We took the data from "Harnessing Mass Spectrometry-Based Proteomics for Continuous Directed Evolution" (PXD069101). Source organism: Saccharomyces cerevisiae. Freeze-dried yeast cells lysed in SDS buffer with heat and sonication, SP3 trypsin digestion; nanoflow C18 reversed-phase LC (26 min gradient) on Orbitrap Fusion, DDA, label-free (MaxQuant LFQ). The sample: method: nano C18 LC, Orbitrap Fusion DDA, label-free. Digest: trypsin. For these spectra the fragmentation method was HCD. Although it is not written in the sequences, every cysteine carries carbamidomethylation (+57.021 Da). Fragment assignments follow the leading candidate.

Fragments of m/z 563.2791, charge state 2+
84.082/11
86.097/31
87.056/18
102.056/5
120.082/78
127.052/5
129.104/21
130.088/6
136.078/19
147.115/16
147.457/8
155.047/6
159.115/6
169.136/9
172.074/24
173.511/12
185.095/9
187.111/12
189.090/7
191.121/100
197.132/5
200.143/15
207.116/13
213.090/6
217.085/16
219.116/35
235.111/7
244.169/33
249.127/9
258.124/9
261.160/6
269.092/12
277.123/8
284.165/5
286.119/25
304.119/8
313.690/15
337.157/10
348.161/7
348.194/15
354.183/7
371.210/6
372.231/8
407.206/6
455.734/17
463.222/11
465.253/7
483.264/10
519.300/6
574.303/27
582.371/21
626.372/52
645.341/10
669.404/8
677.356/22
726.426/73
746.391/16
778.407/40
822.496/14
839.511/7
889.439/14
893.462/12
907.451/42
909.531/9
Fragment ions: 147.115 -> y1 +K | 261.160 -> y2 +N | 348.194 -> y3 +S | 463.222 -> y4 +D | 677.356 -> y6 +LT | 778.407 -> y7 +T | 907.451 -> y8 +E | 219.116 -> b2 +AF | 348.161 -> b3 +E | 129.104 -> y1-H2O | 130.088 -> y1-NH3 | 889.439 -> y8-H2O | 191.121 -> a2 | 304.119 -> internal-TDS | 84.082 -> immonium K-NH3 | 86.097 -> immonium L/I | 87.056 -> immonium N | 102.056 -> immonium E | 120.082 -> immonium F
ID: AFETLTDSNK (prob. 99%)
Molecular formula: C48H76N12O19 | Calculated mass: 1124.5350 Da | Explained intensity: 44% | Cleavages seen: 7 of 9 | Species: Saccharomyces cerevisiae